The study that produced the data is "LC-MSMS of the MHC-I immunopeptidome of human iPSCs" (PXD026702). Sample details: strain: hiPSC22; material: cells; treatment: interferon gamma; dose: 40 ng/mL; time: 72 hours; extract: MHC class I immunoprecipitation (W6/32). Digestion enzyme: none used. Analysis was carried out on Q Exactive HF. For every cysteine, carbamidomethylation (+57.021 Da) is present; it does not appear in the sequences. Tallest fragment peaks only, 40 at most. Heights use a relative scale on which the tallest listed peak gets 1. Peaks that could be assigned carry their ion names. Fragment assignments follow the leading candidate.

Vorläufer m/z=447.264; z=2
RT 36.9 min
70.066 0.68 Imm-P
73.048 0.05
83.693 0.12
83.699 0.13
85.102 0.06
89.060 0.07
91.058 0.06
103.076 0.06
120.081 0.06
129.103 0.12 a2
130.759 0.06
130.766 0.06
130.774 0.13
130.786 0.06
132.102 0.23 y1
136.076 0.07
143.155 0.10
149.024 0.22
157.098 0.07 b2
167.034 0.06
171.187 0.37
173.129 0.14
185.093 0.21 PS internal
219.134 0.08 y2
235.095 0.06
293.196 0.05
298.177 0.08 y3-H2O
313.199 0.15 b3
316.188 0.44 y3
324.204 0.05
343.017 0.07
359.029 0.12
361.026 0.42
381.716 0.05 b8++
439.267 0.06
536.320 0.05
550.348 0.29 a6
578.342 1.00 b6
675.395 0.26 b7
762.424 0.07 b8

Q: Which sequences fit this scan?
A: GVRPPAPSL, 0.99

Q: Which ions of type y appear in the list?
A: y1, y2 and y3.